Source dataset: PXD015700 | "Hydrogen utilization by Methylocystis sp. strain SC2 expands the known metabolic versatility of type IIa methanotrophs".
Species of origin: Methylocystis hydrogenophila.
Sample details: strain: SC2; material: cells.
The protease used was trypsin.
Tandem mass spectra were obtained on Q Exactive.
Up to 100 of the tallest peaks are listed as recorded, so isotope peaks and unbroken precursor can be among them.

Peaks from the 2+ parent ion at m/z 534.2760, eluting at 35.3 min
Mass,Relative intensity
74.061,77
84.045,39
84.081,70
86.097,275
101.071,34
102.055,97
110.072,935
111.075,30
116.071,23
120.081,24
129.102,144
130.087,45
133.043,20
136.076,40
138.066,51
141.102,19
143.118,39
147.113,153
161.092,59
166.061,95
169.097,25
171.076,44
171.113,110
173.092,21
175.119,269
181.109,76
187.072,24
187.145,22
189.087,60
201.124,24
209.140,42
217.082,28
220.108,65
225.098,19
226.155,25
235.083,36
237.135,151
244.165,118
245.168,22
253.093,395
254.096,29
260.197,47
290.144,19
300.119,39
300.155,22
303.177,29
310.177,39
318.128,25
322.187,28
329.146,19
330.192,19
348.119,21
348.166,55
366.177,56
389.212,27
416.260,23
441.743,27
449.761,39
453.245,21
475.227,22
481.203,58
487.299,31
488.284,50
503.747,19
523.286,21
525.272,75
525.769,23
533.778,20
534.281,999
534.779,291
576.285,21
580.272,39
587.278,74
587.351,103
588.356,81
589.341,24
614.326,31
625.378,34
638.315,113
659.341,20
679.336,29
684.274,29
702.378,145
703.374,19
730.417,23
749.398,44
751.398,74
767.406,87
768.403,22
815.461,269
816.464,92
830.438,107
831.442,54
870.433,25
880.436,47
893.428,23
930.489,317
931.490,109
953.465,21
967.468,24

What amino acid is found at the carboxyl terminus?
Residue: arginine (R).

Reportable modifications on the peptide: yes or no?
No modification to report.

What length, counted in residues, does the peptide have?
9 amino acid residues.

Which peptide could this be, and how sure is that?
HDIDVVVDR
Certainty: 0.99

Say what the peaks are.
- p++, 534.28
- imm. H, 110.07
- b2+, 253.09
- y8+, 930.49
- p++ isotope, 534.78
- imm. L/I, 86.10
- y1+, 175.12
- y7+, 815.46
- y6+, 702.38
- y8+ isotope, 931.49
- y5+, 587.35
- y7+ isotope, 816.46
- y5+ isotope, 588.36
- p-H2O++, 525.27
- b4+, 481.20
- b3+, 366.18
- b3-H2O+, 348.17
- y4+, 488.28
- b5+, 580.27
- b2-H2O+, 235.08
- imm. H isotope, 111.08
- b6+, 679.34
- b2+ isotope, 254.10
- y3+, 389.21
- p-H2O++ isotope, 525.77
- b8+, 893.43
- a2+, 225.10
- y2+, 290.14

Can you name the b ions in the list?
b2, b3, b4, b5, b6 and b8.

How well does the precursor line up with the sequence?
m/z calculated: 534.2776. Resulting error: -3.1 ppm.